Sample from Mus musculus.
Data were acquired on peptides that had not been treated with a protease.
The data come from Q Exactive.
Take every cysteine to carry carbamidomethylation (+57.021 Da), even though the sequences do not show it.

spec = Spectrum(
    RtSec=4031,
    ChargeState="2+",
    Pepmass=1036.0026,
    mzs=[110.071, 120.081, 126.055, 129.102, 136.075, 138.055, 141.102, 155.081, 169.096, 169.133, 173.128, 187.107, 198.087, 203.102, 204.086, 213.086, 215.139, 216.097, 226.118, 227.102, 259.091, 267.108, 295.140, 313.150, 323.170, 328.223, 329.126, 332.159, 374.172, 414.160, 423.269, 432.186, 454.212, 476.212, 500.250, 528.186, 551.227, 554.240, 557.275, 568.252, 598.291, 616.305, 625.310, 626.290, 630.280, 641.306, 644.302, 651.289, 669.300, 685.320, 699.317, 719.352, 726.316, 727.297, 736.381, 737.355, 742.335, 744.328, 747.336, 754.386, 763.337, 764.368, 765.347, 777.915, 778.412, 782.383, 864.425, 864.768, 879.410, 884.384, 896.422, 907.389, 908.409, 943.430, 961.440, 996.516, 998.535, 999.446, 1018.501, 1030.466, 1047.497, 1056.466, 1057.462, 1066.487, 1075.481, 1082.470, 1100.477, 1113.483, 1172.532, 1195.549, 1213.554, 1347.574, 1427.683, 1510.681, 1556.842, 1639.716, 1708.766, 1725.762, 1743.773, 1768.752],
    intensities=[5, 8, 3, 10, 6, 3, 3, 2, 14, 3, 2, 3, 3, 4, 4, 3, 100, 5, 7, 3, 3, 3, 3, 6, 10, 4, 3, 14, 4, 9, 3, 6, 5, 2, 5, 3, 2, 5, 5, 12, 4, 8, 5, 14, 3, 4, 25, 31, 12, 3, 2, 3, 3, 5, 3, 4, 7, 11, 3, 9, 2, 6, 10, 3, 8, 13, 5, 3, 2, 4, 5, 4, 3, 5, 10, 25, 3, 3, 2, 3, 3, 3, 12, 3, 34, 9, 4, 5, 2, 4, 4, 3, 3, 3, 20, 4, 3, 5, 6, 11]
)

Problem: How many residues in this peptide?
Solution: 20 residues long.

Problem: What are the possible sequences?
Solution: PAYPAGSPGYNPPQMNTLPV
Confidence in the match: 0.99

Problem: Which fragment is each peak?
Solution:
136.08: immonium Y
141.10: a2
155.08: int. PG
169.10: b2
198.09: int. NT-H2O
215.14: y2
216.10: int. NT
226.12: int. PQ
313.15: int. PAGS
323.17: int. PPQ
328.22: y3
332.16: b3
432.19: int. PGYN
454.21: int. PPQM
500.25: b5
557.28: b6
568.25: int. PPQMN
616.31: a7
626.29: b7-H2O
644.30: b7
669.30: int. PPQMNT
943.43: b10-H2O
961.44: b10
996.52: y9
1057.46: b11-H2O
1075.48: b11
1172.53: b12
1427.68: y13
1510.68: b15-H2O
1725.76: b17-H2O
1743.77: b17

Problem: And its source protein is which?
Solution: Galectin-4 (Lgals4, Q8K419), residues 166 to 185.

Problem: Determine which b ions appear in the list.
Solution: b2, b3, b5, b6, b7, b10, b11, b12 and b17.